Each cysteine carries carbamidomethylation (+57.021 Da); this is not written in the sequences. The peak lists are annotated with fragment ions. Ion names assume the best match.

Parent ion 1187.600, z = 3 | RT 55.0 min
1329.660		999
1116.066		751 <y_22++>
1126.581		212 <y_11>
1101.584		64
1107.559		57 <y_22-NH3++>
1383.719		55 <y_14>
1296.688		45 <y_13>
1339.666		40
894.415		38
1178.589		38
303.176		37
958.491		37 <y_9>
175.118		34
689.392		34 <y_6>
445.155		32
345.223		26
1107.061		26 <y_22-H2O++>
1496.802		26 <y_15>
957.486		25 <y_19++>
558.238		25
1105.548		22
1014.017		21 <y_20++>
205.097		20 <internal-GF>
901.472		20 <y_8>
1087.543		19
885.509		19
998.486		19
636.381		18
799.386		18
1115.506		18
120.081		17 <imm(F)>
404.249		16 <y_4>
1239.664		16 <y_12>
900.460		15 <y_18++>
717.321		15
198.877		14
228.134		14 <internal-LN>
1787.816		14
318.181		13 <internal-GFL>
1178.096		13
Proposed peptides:
* (pyro)-QTLKDQPSAYSKGFLNSSELSGLPAGPDREGSLK, 0.90
Theoretical neutral mass: 3559.7795 Da
Share of listed intensity explained: 48%
Bonds covered: 13 of 33
Taxon: Homo sapiens
Observed mass: 3559.778 Da
Order taken from the database: Q1-K12, G13-F14, S17-E19, P24-A25, P27-D28, R29-E30, G31-K34

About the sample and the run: organism=Homo sapiens. Sample details: strain: HEK293; material: cells; extract: total proteome; method: SILAC labelling; fraction: 07. Note that fragmentation was by HCD.